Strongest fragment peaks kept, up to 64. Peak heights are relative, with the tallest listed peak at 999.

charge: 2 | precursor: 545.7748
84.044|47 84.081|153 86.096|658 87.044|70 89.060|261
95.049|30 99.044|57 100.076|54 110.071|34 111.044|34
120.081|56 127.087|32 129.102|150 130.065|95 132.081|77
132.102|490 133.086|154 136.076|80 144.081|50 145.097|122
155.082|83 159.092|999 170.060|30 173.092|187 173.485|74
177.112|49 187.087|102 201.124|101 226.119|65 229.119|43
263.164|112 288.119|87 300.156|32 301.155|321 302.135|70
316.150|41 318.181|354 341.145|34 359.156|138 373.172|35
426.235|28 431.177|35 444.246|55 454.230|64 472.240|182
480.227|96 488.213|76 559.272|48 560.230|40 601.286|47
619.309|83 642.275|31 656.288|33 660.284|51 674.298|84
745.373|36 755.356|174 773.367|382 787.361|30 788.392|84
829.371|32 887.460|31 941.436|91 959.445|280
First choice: ATADISDVWL
Assignment confidence: 99%
PTMs: none | Molecular formula: C49H75N11O17 | Explained intensity: 66% | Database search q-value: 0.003 | Residues the ladder does not order: A1-T2, A3-D4
Peaks accounted for: 132.10: y1; 318.18: y2; 619.31: y5; 173.09: b2; 359.16: b4; 472.24: b5; 559.27: b6; 674.30: b7; 773.37: b8; 959.45: b9; 155.08: b2-H2O; 226.12: b3-H2O; 341.15: b4-H2O; 454.23: b5-H2O; 656.29: b7-H2O; 755.36: b8-H2O; 941.44: b9-H2O; 145.10: a2; 444.25: a5; 745.37: a8; 201.12: int IS; 229.12: int DI; 288.12: int TAD; 300.16: int ADI; 302.14: int SDV; 316.15: int DIS; 431.18: int DISD; 488.21: int SDVW; 86.10: imm(L/I); 159.09: imm(W)

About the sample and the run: Origin (species): Homo sapiens. Conditions of this sample: run type: fraction series; strain: SK-N-MC expressing HLA-A*02:01; material: cells; health: Ewing sarcoma; treatment: interferon gamma; dose: 100 IU/mL; time: 24 h; extract: HLA class I peptides (bb7.2 immunoprecipitation); fraction: 8. The samples were not digested with a protease. Which instrument and fragmentation? Orbitrap Fusion and HCD.